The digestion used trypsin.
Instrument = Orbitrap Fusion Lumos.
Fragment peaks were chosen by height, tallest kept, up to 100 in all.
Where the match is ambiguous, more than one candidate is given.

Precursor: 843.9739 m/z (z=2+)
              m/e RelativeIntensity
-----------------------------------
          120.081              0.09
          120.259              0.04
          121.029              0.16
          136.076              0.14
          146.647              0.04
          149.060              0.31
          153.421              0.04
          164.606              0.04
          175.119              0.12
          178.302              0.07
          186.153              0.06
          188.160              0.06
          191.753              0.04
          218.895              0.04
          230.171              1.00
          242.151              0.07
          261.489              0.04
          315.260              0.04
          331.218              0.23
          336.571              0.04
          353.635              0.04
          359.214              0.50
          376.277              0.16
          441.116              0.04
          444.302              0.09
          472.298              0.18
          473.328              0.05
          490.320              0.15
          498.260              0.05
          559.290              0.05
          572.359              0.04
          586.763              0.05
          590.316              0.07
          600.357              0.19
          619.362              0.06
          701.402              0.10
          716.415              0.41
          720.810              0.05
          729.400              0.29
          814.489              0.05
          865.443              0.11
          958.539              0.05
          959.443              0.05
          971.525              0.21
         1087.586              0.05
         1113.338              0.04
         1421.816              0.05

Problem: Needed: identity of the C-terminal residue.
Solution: Lysine, K.

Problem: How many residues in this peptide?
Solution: 10 residues.

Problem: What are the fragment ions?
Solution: 376.277 [y1 +K(tmt)]; 490.320 [y2 +N]; 619.362 [y3 +E]; 716.415 [y4 +P]; 958.539 [y6 +LE]; 1087.586 [y7 +E]; 359.214 [b1 +(tmt)-E]; 472.298 [b2 +L]; 600.357 [b3 +Q]; 729.400 [b4 +E]; 971.525 [b6 +LE]; 331.218 [a1]; 444.302 [a2]; 572.359 [a3]; 701.402 [a4]; 242.151 [internal LQ]; 230.171 [tag ion]

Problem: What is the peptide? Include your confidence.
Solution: (tmt)-ELQELEPENK(tmt) (secure, 99%)

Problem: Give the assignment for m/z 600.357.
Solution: The peak at m/z 600.357 belongs to b3, i.e. the first 3 residues (ELQ), charge 1+.

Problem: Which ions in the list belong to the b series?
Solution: b1, b2, b3, b4 and b6.